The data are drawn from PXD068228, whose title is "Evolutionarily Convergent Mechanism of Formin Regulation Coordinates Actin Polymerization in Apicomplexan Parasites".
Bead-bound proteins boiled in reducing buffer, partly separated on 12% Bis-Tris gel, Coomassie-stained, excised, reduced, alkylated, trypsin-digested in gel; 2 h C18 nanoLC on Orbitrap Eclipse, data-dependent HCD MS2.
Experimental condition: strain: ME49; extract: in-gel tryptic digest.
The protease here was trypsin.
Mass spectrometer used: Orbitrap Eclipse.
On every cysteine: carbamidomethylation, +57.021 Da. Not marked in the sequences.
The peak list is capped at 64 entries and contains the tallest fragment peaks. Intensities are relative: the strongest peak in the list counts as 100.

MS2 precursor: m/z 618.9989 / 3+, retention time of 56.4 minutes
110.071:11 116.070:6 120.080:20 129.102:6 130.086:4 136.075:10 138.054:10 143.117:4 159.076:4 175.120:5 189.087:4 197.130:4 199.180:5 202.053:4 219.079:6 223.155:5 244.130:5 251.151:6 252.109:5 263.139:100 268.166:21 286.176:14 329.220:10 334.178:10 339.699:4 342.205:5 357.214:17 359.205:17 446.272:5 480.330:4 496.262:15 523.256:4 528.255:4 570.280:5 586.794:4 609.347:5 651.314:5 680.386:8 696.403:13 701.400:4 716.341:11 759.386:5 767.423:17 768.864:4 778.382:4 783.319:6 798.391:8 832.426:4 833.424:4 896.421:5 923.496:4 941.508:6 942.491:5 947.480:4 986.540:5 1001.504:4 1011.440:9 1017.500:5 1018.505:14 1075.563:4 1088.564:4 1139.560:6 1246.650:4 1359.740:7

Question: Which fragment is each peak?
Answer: 175.120: y1, 359.205: y3, 496.262: y4, 609.347: y5, 680.386: y6, 767.423: y7, 1001.504: y9, 480.330: b4, 696.403: b6, 941.508: b9, 1088.564: b10, 1246.650: b12, 1359.740: b13, 339.699: b6-H2O++, 923.496: b9-H2O, 832.426: b16-NH3++, 110.071: H immonium, 120.080: F immonium

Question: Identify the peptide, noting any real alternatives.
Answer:
1. RLPLSEASSFSALHPSR (very strong)
Likely co-fragmented peptide: STYIHNPPFFQTM[Oxidation]QK/3 at m/z 618.97, with 189.087: b2, 523.256: y4, 651.314: y5, 716.341: b6, 1139.560: y9